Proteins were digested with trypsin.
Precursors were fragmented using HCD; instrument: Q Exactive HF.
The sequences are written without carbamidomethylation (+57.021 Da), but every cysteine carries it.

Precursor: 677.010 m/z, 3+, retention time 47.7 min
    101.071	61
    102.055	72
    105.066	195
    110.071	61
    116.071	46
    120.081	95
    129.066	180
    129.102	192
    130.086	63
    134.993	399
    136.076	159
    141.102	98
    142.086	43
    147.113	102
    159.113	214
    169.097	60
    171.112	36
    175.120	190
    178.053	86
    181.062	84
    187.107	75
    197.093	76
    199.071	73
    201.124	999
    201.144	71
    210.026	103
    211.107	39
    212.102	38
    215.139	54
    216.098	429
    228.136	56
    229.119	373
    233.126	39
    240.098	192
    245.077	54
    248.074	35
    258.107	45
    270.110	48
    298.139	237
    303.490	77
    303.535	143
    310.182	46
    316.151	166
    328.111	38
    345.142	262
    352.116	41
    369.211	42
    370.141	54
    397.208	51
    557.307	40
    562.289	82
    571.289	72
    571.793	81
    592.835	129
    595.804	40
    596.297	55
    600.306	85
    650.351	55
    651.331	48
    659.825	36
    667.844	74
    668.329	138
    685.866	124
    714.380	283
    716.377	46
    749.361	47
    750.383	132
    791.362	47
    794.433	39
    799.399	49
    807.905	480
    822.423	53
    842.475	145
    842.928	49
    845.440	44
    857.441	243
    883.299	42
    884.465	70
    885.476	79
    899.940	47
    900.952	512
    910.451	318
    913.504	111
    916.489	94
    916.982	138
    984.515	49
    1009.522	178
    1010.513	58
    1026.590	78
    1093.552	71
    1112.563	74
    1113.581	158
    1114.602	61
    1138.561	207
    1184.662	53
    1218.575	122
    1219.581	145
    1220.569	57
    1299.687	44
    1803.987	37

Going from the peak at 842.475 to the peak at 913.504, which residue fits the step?
The difference is 71.029, which corresponds to alanine (A), residue mass 71.037.

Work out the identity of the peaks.
* 175.120 = y1
* 714.380 = y6
* 842.475 = y7
* 913.504 = y8
* 1026.590 = y9
* 557.307 = y10^2
* 1184.662 = y11
* 592.835 = y11^2
* 1299.687 = y12
* 650.351 = y12^2
* 685.866 = y13^2
* 750.383 = y14^2
* 807.905 = y15^2
* 857.441 = y16^2
* 900.952 = y17^2
* 229.119 = b2
* 316.151 = b3
* 600.306 = y5-NH3
* 799.399 = y15-NH3^2
* 211.107 = b2-H2O
* 298.139 = b3-H2O
* 397.208 = b4-H2O
* 201.124 = a2
* 258.107 = int ADA
* 345.142 = int ADAS
* 102.055 = imm E

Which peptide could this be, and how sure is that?
DLSVDEADASLAKPEEAIR (very strong)

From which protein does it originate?
Class II fructose-1,6-bisphosphate aldolase (fba, A0ABT6TRJ3, Cohnella hashimotonis), residues 144 to 162.

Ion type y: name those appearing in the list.
y1, y6, y7, y8, y9, y10, y11, y12, y13, y14, y15, y16 and y17.

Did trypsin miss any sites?
Count: 0.